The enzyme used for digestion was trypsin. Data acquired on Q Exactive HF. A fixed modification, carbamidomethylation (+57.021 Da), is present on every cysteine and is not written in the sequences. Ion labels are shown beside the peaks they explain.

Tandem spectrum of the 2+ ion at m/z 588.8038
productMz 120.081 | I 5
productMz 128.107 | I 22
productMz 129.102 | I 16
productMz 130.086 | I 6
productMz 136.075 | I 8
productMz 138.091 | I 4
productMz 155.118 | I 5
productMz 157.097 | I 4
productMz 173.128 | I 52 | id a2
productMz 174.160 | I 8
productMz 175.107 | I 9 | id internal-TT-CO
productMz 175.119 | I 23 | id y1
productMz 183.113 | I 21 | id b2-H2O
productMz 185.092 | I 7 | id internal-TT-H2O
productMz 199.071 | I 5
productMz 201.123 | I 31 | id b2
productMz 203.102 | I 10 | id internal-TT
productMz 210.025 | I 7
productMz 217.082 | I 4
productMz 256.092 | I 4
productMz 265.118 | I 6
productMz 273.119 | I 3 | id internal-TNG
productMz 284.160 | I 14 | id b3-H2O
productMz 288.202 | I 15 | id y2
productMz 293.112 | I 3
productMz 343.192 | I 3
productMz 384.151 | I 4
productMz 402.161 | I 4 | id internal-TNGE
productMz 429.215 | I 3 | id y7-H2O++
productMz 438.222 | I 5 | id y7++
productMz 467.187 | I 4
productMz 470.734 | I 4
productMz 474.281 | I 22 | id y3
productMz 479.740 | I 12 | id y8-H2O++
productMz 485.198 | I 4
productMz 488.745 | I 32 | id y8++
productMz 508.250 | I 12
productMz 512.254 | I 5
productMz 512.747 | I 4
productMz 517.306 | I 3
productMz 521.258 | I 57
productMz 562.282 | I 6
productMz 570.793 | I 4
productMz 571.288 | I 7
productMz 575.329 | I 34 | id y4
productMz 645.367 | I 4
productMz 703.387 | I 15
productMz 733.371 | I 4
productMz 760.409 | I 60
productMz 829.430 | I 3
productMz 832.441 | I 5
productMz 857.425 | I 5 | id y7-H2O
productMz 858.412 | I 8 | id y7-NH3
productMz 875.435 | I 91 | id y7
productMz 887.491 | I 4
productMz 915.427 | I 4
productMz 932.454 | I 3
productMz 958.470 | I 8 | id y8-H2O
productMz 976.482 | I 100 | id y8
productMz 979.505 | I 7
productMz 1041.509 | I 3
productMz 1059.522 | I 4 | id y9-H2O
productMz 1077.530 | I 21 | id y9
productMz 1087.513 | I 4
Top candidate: VTTNGETWLR
ID confidence: secure
Mods: none
Chemical formula: C51H81N15O17
Calculated mass: 1175.5935 Da
Error: -0.4 ppm
Cleavages seen: 7 of 9
Order taken from the database: N4-E6